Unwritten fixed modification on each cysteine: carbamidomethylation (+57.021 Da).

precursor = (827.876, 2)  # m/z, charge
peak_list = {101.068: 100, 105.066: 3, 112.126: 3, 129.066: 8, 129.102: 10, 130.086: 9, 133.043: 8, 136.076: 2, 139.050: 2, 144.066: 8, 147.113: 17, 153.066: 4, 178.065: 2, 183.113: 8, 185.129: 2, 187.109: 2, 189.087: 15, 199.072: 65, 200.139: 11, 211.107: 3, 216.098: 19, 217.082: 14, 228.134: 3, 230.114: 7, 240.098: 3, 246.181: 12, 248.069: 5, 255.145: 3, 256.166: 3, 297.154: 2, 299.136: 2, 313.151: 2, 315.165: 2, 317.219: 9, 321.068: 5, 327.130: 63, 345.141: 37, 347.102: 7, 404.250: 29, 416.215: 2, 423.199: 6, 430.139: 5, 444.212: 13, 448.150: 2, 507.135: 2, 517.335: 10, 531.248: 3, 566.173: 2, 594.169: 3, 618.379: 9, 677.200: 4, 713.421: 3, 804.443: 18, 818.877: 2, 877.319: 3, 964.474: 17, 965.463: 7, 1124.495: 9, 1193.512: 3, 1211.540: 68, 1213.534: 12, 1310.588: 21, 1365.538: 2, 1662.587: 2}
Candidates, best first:
1. DTQVSCCGETLSAVK | 99%
Modifications: only the fixed ones; Chemical formula: C65H111N19O27S2; Calculated mass: 1653.7338 Da; Intensity explained: 66%; Bonds covered: 12 of 14; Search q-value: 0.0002; Protein match: Desulfoferrodoxin/neelaredoxin (TPE_0071, S6A7S0); Position in protein: 25-39; Precursor neutral mass: 1653.737 Da
Ion assignments: y1-18 = 129.102, y1-17 = 130.086, immonium C(cam) = 133.043, y1 = 147.113, VS internal = 187.109, a2 = 189.087, b2-18 = 199.072, QV-28 internal = 200.139, b2 = 217.082, QV internal = 228.134, TQ internal = 230.114, y2 = 246.181, SC internal = 248.069, QVS-18 internal = 297.154, QVS internal = 315.165, y3 = 317.219, CC internal = 321.068, b3-18 = 327.130, b3 = 345.141, CGE internal = 347.102, y4 = 404.250, a4 = 416.215, b4 = 444.212, CGET internal = 448.150, CCGE internal = 507.135, y5 = 517.335, y6 = 618.379, y8 = 804.443, p-18^2 = 818.877, y9 = 964.474, y10 = 1124.495, y11 = 1211.540

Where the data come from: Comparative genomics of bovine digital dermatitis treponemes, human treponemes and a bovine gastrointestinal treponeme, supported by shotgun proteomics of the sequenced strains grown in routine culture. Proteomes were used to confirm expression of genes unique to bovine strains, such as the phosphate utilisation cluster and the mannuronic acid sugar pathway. Conditions of this sample: organism: Treponema pedis; material: cell pellet. Proteins were proteolysed with trypsin. The mass spectrometer was Q Exactive.